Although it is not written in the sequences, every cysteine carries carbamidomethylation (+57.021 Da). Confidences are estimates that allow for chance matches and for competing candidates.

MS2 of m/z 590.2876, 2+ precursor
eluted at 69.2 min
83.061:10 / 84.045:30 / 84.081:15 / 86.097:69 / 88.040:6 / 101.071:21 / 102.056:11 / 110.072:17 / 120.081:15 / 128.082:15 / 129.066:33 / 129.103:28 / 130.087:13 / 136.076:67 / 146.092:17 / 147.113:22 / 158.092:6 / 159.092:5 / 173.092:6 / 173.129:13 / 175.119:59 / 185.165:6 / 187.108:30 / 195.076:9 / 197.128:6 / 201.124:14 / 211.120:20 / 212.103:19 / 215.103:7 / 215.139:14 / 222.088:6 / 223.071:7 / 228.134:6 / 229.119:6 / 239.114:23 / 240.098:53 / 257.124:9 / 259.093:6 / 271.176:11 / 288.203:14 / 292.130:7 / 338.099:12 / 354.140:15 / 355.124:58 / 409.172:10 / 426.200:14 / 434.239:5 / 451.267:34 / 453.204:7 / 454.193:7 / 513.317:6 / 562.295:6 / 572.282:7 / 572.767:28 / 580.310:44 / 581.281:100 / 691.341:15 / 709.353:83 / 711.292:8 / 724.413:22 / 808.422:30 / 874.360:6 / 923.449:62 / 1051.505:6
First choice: QQDVEEYIR, 0.99
Mods: none | Formula: C50H78N14O19 | Backbone bonds with an ion: 8 of 8
Ions assigned:
84.045 → immonium E-H2O
86.097 → immonium L/I
88.040 → immonium D
101.071 → a1
102.056 → immonium E
136.076 → immonium Y
158.092 → y1-NH3
175.119 → y1
187.108 → int(DV-CO)
201.124 → int(VE-CO)
215.103 → int(DV)
229.119 → int(VE)
239.114 → b2-H2O
240.098 → b2-NH3
257.124 → b2
259.093 → int(EE)
271.176 → y2-NH3
288.203 → y2
354.140 → b3-H2O
355.124 → b3-NH3
434.239 → y3-NH3
451.267 → y3
454.193 → b4-NH3
562.295 → y4-H2O
580.310 → y4
581.281 → parent-H2O++
691.341 → y5-H2O
709.353 → y5
711.292 → b6-H2O
808.422 → y6
874.360 → b7-H2O
923.449 → y7
1051.505 → y8

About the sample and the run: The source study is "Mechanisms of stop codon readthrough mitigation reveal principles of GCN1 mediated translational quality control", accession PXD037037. Species listed for the study: Caenorhabditis elegans and Homo sapiens. enzyme=trypsin. Fragmentation by HCD; spectra measured on Q Exactive HF.